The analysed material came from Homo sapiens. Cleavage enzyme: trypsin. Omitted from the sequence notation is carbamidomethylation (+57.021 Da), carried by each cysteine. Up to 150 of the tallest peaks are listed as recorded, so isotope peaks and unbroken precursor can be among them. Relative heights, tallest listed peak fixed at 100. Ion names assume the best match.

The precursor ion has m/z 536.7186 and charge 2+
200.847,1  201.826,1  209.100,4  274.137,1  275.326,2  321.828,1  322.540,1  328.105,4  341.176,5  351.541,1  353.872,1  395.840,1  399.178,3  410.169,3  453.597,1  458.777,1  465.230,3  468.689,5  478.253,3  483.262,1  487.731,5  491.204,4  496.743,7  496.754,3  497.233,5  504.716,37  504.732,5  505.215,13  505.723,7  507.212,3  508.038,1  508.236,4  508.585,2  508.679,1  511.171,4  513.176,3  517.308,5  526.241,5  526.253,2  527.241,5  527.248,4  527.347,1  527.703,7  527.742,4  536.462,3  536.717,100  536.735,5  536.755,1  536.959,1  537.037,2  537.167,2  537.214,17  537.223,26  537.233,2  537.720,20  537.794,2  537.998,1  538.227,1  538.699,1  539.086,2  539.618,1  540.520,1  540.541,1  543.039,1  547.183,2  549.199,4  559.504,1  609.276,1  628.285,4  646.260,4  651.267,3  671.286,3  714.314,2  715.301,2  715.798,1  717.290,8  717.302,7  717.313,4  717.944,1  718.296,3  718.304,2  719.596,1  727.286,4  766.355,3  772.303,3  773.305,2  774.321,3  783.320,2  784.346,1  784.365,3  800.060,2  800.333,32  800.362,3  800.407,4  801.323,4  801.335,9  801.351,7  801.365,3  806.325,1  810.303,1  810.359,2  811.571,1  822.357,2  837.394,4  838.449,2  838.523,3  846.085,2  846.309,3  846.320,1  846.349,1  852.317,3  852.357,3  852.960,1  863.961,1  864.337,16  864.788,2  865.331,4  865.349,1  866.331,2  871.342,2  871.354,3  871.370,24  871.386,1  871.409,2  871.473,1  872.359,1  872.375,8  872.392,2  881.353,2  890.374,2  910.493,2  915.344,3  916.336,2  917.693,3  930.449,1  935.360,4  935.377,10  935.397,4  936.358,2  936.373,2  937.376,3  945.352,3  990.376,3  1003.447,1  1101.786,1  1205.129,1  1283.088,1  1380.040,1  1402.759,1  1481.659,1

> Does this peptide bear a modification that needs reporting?
Yes, namely oxidation on M3 and phosphorylation on Y6.

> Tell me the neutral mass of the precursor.
M = (m/z − 1.00728) × 2 = 1071.423 Da.

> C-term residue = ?
Arginine (R).

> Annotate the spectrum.
y(3)+ +Y(ph)ER at 547.183, y(4)+ +V at 646.260, y(5)+ +A at 717.302, y(6)+ +M(ox) at 864.337, y(7)+ +A at 935.377, b(2)+ +HA at 209.100, b(5)+ +M(ox)AV at 526.241, y(6)-CH4SO+ at 800.333, y(6)-H2O+ at 846.320, y(7)-CH4SO+ at 871.370, b(5)-H2O+ at 508.236, parent-H3PO4++ at 487.731, parent-CH4SO++ at 504.716, parent-H2O++ at 527.703, parent++ at 536.717, parent-CH4SO++ isotope at 505.215, y(7)+ isotope at 936.373

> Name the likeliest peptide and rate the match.
HAM(ox)AVY(ph)ER
Certainty: almost certain

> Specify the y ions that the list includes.
y3, y4, y5, y6 and y7.